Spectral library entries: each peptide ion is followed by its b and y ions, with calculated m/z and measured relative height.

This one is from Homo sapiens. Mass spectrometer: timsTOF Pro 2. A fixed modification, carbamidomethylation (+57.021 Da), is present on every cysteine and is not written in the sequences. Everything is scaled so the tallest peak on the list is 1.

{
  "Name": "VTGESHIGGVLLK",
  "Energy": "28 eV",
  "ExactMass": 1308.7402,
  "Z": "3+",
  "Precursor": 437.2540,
  "peakList": [[260.197, 1.00, "y2"], [699.476, 0.99, "y7"], [462.287, 0.75, "y9++"], [258.145, 0.43, "b3"], [838.405, 0.36, "b9"], [555.319, 0.35, "y11++"], [836.535, 0.17, "y8"], [529.371, 0.16, "y5"], [586.392, 0.16, "y6"]]
}

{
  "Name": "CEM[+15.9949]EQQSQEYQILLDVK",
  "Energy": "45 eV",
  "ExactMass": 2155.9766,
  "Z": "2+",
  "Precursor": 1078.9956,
  "peakList": [[587.376, 1.00, "y5"], [474.292, 0.92, "y4"], [361.208, 0.89, "y3"], [822.276, 0.86, "b6"], [700.460, 0.84, "y6"], [246.181, 0.83, "y2"], [290.081, 0.83, "b2"], [1683.699, 0.69, "b13"], [1570.615, 0.67, "b12"], [1335.715, 0.59, "y11"], [1166.409, 0.50, "b9"], [566.159, 0.47, "b4"], [828.519, 0.38, "y7"], [991.582, 0.36, "y8"], [1248.683, 0.33, "y10"], [1120.625, 0.31, "y9"], [1463.774, 0.20, "y12"], [1591.833, 0.19, "y13"], [1037.366, 0.17, "b8"], [437.116, 0.16, "b3"], [694.217, 0.16, "b5"], [909.308, 0.16, "b7"], [1457.531, 0.16, "b11"]]
}

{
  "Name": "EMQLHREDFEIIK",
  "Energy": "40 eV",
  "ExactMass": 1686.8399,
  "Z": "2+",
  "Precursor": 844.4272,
  "peakList": [[389.149, 1.00, "b3"], [260.197, 0.90, "y2"], [639.292, 0.87, "b5"], [373.281, 0.59, "y3"], [1315.574, 0.46, "b10"], [1186.621, 0.39, "y9"], [764.419, 0.33, "y6"], [649.392, 0.20, "y5"], [1039.463, 0.19, "b8"], [502.324, 0.17, "y4"], [1428.658, 0.14, "b11"]]
}

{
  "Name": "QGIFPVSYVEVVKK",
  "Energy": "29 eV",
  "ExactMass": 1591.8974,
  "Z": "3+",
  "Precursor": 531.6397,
  "peakList": [[864.519, 1.00, "y7"], [574.340, 0.94, "y10++"], [275.208, 0.87, "y2"], [446.240, 0.73, "b4"], [299.171, 0.53, "b3"], [729.393, 0.52, "b7"], [701.456, 0.50, "y6"], [602.387, 0.47, "y5"], [951.551, 0.47, "y8"], [1050.619, 0.45, "y9"], [374.276, 0.42, "y3"], [543.293, 0.26, "b5"], [473.345, 0.25, "y4"], [647.874, 0.25, "y11++"], [642.361, 0.11, "b6"]]
}

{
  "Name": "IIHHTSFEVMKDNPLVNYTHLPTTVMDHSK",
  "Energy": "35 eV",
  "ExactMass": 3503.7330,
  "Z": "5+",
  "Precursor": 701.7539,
  "peakList": [[364.234, 1.00, "b3"], [358.673, 0.86, "y6++"], [776.882, 0.84, "b13++"], [765.375, 0.82, "y13++"], [532.780, 0.76, "b9++"], [683.843, 0.72, "y12++"], [483.246, 0.64, "b8++"], [418.724, 0.60, "b7++"], [501.293, 0.56, "b4"], [719.861, 0.56, "b12++"], [1323.688, 0.54, "b11"], [371.204, 0.52, "y3"], [1128.572, 0.52, "y10"], [1064.552, 0.51, "b9"], [345.190, 0.50, "b6++"], [1015.488, 0.49, "y9"], [716.340, 0.36, "y6"], [486.231, 0.33, "y4"], [689.373, 0.30, "b6"], [817.387, 0.30, "y7"], [1120.562, 0.28, "b19++"], [836.441, 0.27, "b7"], [871.930, 0.27, "y15++"], [1270.635, 0.27, "y22++"], [251.150, 0.24, "b4++"], [822.396, 0.12, "y14++"], [918.435, 0.12, "y8"], [965.484, 0.12, "b8"], [598.300, 0.11, "b10++"], [602.341, 0.11, "b5"], [617.271, 0.11, "y5"], [976.999, 0.11, "y17++"]]
}

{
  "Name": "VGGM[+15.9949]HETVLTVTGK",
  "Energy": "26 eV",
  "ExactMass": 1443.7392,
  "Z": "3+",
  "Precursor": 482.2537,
  "peakList": [[728.303, 1.00, "b7"], [505.298, 0.98, "y5"], [542.803, 0.95, "y10++"], [618.382, 0.90, "y6"], [717.451, 0.90, "y7"], [305.182, 0.39, "y3"], [673.343, 0.22, "y13++"]]
}

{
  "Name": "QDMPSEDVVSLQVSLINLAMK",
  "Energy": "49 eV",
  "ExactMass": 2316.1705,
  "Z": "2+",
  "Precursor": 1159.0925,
  "peakList": [[1001.424, 1.00, "b9"], [375.133, 0.71, "b3"], [576.317, 0.57, "y5"], [244.093, 0.52, "b2"], [802.486, 0.51, "y7"], [1316.761, 0.41, "y12"], [349.190, 0.39, "y3"], [1116.645, 0.37, "y10"], [988.586, 0.35, "y9"], [688.261, 0.34, "b6"], [1329.599, 0.33, "b12"], [689.401, 0.32, "y6"], [1229.729, 0.26, "y11"], [902.356, 0.24, "b8"], [1415.829, 0.22, "y13"], [1428.667, 0.21, "b13"], [1514.897, 0.20, "y14"], [889.518, 0.17, "y8"], [1088.456, 0.16, "b10"], [472.186, 0.15, "b4"], [559.218, 0.15, "b5"], [462.274, 0.14, "y4"], [1201.541, 0.09, "b11"], [1628.784, 0.07, "b15"], [1629.924, 0.07, "y15"]]
}

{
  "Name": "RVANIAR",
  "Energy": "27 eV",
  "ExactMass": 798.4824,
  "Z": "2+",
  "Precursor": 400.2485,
  "peakList": [[643.389, 1.00, "y6"], [625.378, 0.80, "b6"], [441.257, 0.78, "b4"], [554.341, 0.77, "b5"], [544.320, 0.64, "y5"], [327.214, 0.56, "b3"], [473.283, 0.36, "y4"]]
}